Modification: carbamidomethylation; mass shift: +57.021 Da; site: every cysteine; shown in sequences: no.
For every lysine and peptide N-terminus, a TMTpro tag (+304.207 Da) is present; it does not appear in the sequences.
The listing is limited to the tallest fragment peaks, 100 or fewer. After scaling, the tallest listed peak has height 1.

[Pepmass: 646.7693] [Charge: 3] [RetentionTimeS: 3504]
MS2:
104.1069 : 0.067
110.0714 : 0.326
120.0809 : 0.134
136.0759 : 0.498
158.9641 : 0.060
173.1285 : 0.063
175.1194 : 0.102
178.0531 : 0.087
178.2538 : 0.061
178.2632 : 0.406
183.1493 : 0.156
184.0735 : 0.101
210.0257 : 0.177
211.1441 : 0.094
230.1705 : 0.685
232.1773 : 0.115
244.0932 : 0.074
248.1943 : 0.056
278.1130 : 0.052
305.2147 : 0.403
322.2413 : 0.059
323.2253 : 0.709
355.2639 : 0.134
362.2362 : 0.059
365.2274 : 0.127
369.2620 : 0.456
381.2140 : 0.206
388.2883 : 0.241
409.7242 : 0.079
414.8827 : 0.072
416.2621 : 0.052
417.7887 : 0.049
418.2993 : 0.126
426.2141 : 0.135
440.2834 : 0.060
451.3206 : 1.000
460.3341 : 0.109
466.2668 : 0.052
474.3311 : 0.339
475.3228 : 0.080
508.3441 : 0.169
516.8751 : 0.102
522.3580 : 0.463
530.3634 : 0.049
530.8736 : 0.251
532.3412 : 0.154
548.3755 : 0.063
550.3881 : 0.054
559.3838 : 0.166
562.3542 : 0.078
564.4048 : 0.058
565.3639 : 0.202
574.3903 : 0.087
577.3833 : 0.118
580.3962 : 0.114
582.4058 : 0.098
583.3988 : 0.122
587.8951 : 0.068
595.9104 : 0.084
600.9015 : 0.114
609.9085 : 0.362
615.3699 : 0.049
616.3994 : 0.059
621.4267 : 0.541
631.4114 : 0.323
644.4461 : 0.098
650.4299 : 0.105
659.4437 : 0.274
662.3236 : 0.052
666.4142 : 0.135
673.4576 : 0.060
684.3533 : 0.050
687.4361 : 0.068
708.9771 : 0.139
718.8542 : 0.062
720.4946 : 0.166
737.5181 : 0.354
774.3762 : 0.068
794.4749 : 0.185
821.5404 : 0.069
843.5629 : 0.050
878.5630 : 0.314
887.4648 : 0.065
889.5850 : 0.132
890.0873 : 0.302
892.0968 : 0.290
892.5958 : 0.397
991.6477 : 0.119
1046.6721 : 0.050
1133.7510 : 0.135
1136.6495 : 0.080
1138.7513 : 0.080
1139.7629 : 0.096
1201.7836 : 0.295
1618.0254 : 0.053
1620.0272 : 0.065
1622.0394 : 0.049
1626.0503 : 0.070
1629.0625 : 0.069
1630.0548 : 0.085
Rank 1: KPLIGTVVAK
Estimated confidence: almost certain
Mass error: +0.1 ppm
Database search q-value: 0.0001
Protein: Cadherin-5 (Cdh5, P55284)
Location: 386-395
Taxon: Mus musculus
Order taken from the database: none
Annotated peaks:
* 451.3206 = y(1)
* 522.3580 = y(2)
* 621.4267 = y(3)
* 720.4946 = y(4)
* 821.5404 = y(5)
* 878.5630 = y(6)
* 991.6477 = y(7)
* 1201.7836 = y(9)
* 737.5181 = b(1)
* 369.2620 = b(1)²⁺
* 417.7887 = b(2)²⁺
* 474.3311 = b(3)²⁺
* 530.8736 = b(4)²⁺
* 559.3838 = b(5)²⁺
* 609.9085 = b(6)²⁺
* 659.4437 = b(7)²⁺
* 708.9771 = b(8)²⁺
* 600.9015 = b(6)-H2O²⁺
* 305.2147 = whole tag

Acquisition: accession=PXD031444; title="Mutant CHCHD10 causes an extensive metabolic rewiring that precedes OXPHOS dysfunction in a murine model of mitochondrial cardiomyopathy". Organism(s): Mus musculus. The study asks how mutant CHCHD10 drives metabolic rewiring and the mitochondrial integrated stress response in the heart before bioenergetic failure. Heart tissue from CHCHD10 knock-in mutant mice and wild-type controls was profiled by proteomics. Conditions of this sample: material: heart. Enzyme: trypsin. Mass spectrometer Orbitrap Fusion Lumos, fragmentation HCD.